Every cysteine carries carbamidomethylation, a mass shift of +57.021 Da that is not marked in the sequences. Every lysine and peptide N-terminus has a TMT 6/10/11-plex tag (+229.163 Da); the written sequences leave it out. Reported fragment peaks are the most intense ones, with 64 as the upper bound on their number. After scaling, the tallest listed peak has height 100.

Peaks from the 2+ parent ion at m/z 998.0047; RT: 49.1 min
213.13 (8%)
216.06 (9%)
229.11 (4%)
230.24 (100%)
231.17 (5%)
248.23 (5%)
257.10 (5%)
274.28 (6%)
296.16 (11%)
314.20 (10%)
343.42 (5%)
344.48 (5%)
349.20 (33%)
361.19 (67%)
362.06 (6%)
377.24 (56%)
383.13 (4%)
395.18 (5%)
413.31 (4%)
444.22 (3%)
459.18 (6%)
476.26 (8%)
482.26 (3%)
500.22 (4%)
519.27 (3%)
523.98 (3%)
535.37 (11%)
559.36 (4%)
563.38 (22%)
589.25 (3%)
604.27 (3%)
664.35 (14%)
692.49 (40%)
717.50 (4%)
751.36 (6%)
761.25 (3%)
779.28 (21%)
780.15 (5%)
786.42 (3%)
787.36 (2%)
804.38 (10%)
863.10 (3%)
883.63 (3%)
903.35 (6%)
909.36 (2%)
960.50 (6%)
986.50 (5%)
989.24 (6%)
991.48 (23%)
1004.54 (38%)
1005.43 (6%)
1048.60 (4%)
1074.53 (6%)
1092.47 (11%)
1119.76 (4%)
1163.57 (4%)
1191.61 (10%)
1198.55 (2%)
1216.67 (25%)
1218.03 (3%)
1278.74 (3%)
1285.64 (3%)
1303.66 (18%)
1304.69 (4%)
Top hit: FWESPDTVSQLDSVR, confident
PTMs: only the fixed ones; Chemical formula: C86[13C]4H136N21[15N]O29; Calculated monoisotopic mass: 1993.9948 Da; Error: +0.0 ppm; Matched intensity: 67%; Bond coverage: 12 of 14
Fragment annotation: 361.19 y3 | 377.24 b1 | 692.49 b3 | 1004.54 y9 | 349.20 a1 | 1216.67 y11 | 991.48 b6 | 563.38 b2 | 779.28 b4 | 1303.66 y12 | 664.35 a3 | 535.37 a2 | 1092.47 b7 | 1191.61 b8 | 804.38 y7 | 476.26 y4 | 751.36 a4 | 362.06 y3 13C | 274.28 y2 | 1005.43 y9 13C | 459.18 y4-NH3 | 1074.53 b7-H2O | 780.15 b4 13C | 986.50 y9-H2O | 257.10 y2-NH3 | 1304.69 y12 13C | 717.50 y6 | 1163.57 a8 | 1278.74 b9 | 589.25 y5 | 1285.64 y12-H2O | 786.42 y7-H2O | 1198.55 y11-H2O

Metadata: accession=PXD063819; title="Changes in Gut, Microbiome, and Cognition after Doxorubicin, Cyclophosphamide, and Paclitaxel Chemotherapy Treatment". Source organism: Mus musculus. Protein reduced, alkylated, chloroform/methanol extracted, trypsin digested, TMT 10-plex labelled and pooled; high-pH reversed-phase fractionation into 18 super-fractions; nanoLC C18 on Orbitrap Eclipse with SPS-MS3 reporter quantification. For digestion, trypsin was used. These spectra were measured on Orbitrap Eclipse. Fragment masses are of low resolution, good to about 0.5 m/z.